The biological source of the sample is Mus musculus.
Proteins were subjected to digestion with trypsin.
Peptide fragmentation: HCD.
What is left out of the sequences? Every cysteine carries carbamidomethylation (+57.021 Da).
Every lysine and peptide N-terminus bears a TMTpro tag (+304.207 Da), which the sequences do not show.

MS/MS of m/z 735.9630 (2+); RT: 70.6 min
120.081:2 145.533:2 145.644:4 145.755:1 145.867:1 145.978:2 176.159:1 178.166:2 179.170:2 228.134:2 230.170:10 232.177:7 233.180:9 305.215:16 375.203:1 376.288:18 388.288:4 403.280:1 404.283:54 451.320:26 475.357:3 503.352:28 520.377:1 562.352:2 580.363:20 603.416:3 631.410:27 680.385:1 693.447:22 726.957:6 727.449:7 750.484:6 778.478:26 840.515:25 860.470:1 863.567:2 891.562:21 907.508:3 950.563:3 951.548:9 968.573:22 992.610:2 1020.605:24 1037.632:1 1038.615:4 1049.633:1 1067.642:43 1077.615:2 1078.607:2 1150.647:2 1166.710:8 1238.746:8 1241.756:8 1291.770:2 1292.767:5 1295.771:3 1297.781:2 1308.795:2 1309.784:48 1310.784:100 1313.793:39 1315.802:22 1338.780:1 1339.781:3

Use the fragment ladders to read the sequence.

The neutral mass of the precursor (m/z 735.9630, 2+) is 1469.911 Da.

Reading the y ions from the C-terminus, with water plus a proton (19.018) as the start:
y1 451.320: +432.302 = K(+304.21)
y2 580.363: +129.043 = E
y3 693.447: +113.084 = L/I
y4 840.515: +147.068 = F
y5 968.573: +128.058 = Q
y6 1067.642: +99.069 = V
What remains between the final y ion and the whole peptide (MH+)? 403.28 = V with the terminal +304.21

b-ion ladder, read starting at the N-terminus, from a single proton (1.007):
b1 404.283: +403.276 = V with the terminal +304.21
b2 503.352: +99.069 = V
b3 631.410: +128.058 = Q
b4 778.478: +147.068 = F
b5 891.562: +113.084 = L/I
b6 1020.605: +129.043 = E
From the final b ion to the whole peptide (MH+ minus water): 432.30 = K(+304.21)

Record: peptide VVQFLEK, matched; mass 1469.910 Da, calculated. Note that the steps do not separate L from I.

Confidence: 99%
Peak labels: 120.081 = Imm-F; 228.134 = int VQ; 305.215 = cleaved tag; 375.203 = int VQF; 376.288 = a1; 404.283 = b1; 451.320 = y1; 475.357 = a2; 503.352 = b2; 562.352 = y2-H2O; 580.363 = y2; 603.416 = a3; 631.410 = b3; 693.447 = y3; 726.957 = prec-H2O^2; 727.449 = prec-NH3^2; 750.484 = a4; 778.478 = b4; 840.515 = y4; 863.567 = a5; 891.562 = b5; 950.563 = y5-H2O; 951.548 = y5-NH3; 968.573 = y5; 992.610 = a6; 1020.605 = b6; 1049.633 = y6-H2O; 1067.642 = y6